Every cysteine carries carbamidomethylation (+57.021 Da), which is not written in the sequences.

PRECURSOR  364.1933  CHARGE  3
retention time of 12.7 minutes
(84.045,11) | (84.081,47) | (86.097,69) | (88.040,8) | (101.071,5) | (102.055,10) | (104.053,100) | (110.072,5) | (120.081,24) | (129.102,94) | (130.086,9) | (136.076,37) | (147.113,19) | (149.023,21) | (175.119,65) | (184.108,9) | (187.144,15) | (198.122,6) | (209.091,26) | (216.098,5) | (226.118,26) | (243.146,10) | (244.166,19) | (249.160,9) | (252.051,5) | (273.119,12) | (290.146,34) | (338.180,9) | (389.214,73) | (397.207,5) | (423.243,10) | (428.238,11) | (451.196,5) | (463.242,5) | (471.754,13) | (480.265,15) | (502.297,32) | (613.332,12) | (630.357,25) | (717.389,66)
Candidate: MNKSQLVDR
Reliability: 99%
Formula: C44H79N15O15S | Calculated mass: 1089.5601 Da | Error: -1.8 ppm | Intensity explained: 62% | Backbone bonds with an ion: 8 of 8 | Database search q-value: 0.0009 | Source protein: DNA-binding protein HU-beta, NS1 (HU-1) (hupB, Q0RDK9) | Species: Frankia alni | Neutral mass: 1089.558 Da | Residues the ladder does not order: none
Fragment assignments: Imm-M 104.053, y3+ 389.214, Imm-L/I 86.097, y6+ 717.389, y1+ 175.119, Imm-K-NH3 84.081, y2+ 290.146, y4+ 502.297, y5+ 630.357, y8++ 480.265, y8-NH3++ 471.754, y5-NH3+ 613.332, y2-NH3+ 273.119, Imm-Q-NH3 84.045, y7++ 423.243, internal NK 243.146, Imm-D 88.040, Imm-Q 101.071, internal SQ 216.098

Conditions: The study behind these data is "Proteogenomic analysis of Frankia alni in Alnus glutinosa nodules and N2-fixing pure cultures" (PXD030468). Species: Frankia alni. The sample: strain: ACN14a. The proteins were cleaved with trypsin. What were the spectra measured on? Q Exactive HF.